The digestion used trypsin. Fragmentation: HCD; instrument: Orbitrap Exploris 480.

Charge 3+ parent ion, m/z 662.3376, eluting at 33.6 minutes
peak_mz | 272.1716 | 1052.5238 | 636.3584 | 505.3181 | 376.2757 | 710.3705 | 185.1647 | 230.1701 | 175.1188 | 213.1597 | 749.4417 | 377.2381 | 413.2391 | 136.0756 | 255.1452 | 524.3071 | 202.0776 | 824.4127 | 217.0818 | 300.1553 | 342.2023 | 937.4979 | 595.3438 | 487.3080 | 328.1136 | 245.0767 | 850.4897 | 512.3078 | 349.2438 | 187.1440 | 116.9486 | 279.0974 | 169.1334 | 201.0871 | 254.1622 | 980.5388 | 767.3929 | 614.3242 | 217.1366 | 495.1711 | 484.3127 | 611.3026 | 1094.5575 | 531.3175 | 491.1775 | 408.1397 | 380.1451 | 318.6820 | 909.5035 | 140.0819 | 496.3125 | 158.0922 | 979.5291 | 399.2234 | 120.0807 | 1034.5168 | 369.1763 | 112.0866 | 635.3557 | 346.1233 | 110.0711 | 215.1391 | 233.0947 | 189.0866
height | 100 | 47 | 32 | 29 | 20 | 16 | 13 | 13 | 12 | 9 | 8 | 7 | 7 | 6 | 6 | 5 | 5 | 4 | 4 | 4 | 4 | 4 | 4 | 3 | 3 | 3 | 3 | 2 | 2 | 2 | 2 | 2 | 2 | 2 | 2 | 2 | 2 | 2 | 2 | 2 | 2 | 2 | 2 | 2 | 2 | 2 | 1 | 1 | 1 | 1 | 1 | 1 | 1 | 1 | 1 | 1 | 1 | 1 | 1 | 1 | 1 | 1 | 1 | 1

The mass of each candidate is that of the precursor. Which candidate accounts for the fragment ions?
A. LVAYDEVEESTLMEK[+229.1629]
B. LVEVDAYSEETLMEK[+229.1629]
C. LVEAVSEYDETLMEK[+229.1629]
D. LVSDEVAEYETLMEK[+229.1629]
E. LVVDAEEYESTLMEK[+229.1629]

Option C. Counting the matched b and y ions gives 7 for A, 9 for B, 12 for C, 8 for D and 7 for E.

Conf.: 99%
Marked peaks: y(3) (636.3584), y(2) (505.3181), y(1) (376.2757), b(7)-H2O (710.3705), a(2) (185.1647), intact tag (230.1701), b(2) (213.1597), y(4) (749.4417), b(4) (413.2391), imm. Y (136.0756), int(VEA) (300.1553), b(3) (342.2023), y(2)-H2O (487.3080), int(DET-H2O) (328.1136), y(5) (850.4897), b(5) (512.3078), int(SEYD) (495.1711), a(5) (484.3127), y(7) (1094.5575), int(EYD) (408.1397), int(SEY) (380.1451), y(3)(2+) (318.6820), y(6) (979.5291), int(VEAV) (399.2234), int(DET) (346.1233)